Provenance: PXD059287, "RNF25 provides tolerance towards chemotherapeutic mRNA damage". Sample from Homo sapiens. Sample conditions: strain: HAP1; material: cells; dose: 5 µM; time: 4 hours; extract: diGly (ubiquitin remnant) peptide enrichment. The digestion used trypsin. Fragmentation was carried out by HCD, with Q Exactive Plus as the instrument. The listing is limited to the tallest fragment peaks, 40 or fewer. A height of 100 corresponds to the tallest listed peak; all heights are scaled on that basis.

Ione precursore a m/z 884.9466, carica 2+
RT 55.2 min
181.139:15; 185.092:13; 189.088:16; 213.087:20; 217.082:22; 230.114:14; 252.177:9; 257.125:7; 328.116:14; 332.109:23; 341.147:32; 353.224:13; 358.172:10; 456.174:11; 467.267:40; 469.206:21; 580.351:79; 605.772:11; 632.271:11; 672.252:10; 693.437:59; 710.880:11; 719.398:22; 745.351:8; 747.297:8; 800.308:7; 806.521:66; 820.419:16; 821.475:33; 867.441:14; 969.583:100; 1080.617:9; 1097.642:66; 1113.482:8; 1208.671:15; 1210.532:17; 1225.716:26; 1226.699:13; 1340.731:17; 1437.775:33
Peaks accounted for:
181.14 y1
185.09 int(DP-CO)
189.09 a2
213.09 int(DP)
217.08 b2
252.18 y2
257.13 int(QQ)
328.12 int(DPD)
332.11 b3
341.15 int(PDQ)
353.22 y3
456.17 int(DPDQ)
467.27 y4
469.21 int(PDQQ)
580.35 y5
632.27 int(PDQQY)
672.25 b6
693.44 y6
710.88 y12-NH3 2+
719.40 y12 2+
745.35 int(PDQQYL)
800.31 b7
806.52 y7
969.58 y8
1080.62 y9-NH3
1097.64 y9
1208.67 y10-NH3
1340.73 y11
1437.78 y12
Assignment: SEDPDQQYLILNTAR(+6.02) - very strong, 99%
Chemical formula: C69[13C]6H119N21O28
Calculated mass: 1767.8735 Da
Error: +2.9 ppm
Share of listed intensity explained: 82%
Bond coverage: 12 of 14
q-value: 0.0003
Source protein: Vacuolar protein sorting-associated protein 35 (VPS35, Q96QK1)
Protein's organism: Homo sapiens
Measured neutral mass: 1767.879 Da
Stretches of unproven order: S1-E2, D5-Q6